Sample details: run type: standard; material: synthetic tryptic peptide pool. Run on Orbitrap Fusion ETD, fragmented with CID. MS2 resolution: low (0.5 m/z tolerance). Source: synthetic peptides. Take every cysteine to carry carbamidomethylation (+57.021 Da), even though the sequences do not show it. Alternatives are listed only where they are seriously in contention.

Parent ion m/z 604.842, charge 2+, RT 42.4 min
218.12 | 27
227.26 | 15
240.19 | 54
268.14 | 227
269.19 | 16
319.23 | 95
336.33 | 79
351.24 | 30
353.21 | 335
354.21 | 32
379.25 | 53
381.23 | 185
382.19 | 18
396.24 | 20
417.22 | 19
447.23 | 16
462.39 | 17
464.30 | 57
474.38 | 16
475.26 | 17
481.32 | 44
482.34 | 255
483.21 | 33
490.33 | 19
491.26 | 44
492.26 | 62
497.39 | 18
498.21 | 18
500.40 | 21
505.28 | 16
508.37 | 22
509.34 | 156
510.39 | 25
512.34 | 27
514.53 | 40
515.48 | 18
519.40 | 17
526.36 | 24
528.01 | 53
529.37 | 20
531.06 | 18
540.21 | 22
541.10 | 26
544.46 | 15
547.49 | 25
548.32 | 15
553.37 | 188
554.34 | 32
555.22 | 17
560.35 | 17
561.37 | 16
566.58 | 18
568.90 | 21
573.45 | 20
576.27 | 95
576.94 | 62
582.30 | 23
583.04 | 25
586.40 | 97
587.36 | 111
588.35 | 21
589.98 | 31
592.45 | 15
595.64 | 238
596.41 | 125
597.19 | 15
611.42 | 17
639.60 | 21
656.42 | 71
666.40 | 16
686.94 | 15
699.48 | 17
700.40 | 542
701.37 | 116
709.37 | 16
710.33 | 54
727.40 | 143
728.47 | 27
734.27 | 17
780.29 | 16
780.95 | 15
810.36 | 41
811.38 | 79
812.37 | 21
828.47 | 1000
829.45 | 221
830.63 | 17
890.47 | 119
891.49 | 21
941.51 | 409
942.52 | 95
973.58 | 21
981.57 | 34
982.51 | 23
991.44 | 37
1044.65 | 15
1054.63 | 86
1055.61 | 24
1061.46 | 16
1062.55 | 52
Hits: {"GPLLQFAYTAK": "99%"}
PTMs: none | Elemental formula: C58H89N13O15 | Calculated monoisotopic mass: 1207.6601 Da | Share of listed intensity explained: 76% | Bond coverage: 10 of 10 | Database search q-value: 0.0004 | Observed mass: 1207.669 Da | Specificity: one end was not made by the enzyme
Ion assignments: 218.12 y2; 240.19 a3; 268.14 b3; 319.23 y3; 353.21 a4; 381.23 b4; 382.19 b4+i; 464.30 y4-H2O; 481.32 a5; 482.34 y4; 483.21 y4+i; 491.26 b5-H2O; 492.26 b5-NH3; 509.34 b5; 510.39 b5+i; 553.37 y5; 554.34 y5+i; 576.27 y10^2; 595.64 precursor-H2O^2; 656.42 b6; 700.40 y6; 701.37 y6+i; 710.33 b7-NH3; 727.40 b7; 728.47 b7+i; 810.36 y7-H2O; 811.38 y7-NH3; 812.37 y7-NH3+i; 828.47 y7; 829.45 y7+i; 890.47 b8; 891.49 b8+i; 941.51 y8; 942.52 y8+i; 973.58 b9-H2O; 1054.63 y9; 1055.61 y9+i; 1062.55 b10